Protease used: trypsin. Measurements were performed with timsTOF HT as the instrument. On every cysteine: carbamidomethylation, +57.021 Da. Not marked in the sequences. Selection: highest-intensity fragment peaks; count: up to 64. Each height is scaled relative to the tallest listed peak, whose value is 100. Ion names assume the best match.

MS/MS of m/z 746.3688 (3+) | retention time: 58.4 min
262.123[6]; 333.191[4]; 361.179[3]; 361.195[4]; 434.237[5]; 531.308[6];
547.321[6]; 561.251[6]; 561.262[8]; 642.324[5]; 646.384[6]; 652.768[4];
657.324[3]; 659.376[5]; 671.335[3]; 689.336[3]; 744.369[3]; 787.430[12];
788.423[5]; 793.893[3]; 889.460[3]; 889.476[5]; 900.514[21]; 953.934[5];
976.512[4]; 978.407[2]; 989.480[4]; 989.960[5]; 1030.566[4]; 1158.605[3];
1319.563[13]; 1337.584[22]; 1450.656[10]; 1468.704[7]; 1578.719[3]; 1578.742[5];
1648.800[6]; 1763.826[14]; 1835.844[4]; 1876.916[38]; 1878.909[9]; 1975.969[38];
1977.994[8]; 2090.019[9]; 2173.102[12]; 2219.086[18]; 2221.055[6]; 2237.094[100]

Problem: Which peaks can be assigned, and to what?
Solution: parent 2237.094; y17 1975.969; y16 1876.916; b11 1337.584; y8 900.514; y15 1763.826; b11-H2O 1319.563; y7 787.430; b12 1450.656; y18 2090.019; y14 1648.800; y5 531.308; b2 262.123; b9^2+ 561.251; y6 659.376; b16^2+ 953.934; a3 333.191; b15 1835.844; b13 1578.719; y12^2+ 689.336

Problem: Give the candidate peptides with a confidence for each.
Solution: FNVLDRDNM(+15.99)SEIQQEAAIK
Confidence in the match: high, 99%

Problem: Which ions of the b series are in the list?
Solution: b2, b9, b11, b12, b13, b15 and b16.

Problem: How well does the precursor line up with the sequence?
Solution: Theoretical m/z = 746.3671, thus error = +2.3 ppm.